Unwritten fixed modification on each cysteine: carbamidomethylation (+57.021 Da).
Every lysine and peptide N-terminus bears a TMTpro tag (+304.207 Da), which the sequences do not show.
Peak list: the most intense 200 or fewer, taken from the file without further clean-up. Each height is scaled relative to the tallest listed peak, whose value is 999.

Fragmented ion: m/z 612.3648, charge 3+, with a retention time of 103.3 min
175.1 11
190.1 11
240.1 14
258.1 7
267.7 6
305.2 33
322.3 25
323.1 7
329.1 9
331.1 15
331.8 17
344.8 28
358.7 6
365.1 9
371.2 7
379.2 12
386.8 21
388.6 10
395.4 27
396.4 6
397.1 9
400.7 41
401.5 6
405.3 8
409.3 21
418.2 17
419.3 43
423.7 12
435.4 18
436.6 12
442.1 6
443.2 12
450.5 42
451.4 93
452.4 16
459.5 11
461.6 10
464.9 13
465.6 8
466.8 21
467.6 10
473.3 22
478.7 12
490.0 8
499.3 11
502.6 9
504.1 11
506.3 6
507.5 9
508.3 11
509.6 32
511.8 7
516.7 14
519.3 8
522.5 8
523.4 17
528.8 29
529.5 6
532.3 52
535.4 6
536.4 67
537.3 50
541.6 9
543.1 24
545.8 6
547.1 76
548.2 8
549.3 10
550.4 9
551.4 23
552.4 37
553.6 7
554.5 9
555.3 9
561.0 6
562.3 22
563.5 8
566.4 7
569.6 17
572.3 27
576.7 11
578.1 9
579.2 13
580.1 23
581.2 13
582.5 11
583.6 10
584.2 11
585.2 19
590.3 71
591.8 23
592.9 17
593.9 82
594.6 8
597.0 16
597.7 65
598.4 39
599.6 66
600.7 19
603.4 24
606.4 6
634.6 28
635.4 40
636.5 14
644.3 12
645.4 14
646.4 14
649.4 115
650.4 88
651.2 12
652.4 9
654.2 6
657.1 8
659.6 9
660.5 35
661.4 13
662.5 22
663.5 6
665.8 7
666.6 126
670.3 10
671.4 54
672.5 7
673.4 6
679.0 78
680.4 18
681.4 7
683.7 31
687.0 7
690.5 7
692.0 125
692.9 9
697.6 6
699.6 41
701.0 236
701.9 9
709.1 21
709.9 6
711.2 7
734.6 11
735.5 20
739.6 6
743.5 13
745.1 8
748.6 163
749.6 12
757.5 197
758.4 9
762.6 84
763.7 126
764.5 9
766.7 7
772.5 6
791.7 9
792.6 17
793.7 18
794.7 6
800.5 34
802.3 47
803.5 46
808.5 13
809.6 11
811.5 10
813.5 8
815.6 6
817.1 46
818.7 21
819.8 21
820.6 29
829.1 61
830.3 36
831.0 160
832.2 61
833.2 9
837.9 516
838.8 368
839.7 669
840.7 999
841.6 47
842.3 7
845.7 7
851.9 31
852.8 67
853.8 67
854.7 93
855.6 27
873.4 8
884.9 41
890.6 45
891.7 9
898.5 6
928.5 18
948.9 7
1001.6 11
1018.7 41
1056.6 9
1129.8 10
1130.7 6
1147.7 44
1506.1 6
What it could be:
1. NIREQQILTLFR | 0.99
PTMs: only the fixed ones
Monoisotopic mass: 1834.0750 Da
Mass error: -1.3 ppm
Matched intensity: 22%
Cleavages seen: 11 of 11
From protein: Endoribonuclease LACTB2 (LACTB2, Q53H82)
Position in protein: 218-229
Taxon: Homo sapiens
Order not fixed by the main ion series: none
Annotation:
  322.3 y2 +FR
  536.4 y4 +TL
  649.4 y5 +L
  762.6 y6 +I
  890.6 y7 +Q
  1018.7 y8 +Q
  1147.7 y9 +E
  709.1 y11++ +IR
  419.3 b1 +N
  532.3 b2 +I
  344.8 b3++ +R
  409.3 b4++ +E
  593.9 b7++ +QQI
  701.0 b9++ +LT
  757.5 b10++ +L
  831.0 b11++ +F
  305.2 y2-NH3
  671.4 b3-NH3
  800.5 b4-NH3
  692.0 b9-H2O++
  748.6 b10-H2O++
  660.5 a3
  672.5 b3-NH3 isotope
  891.7 y7 isotope

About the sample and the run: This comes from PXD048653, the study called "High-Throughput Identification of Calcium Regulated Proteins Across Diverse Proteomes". organism=Homo sapiens. Proteins were proteolysed with trypsin. Fragmentation: CID; instrument: Orbitrap Eclipse. Fragment masses are of low resolution, good to about 0.5 m/z.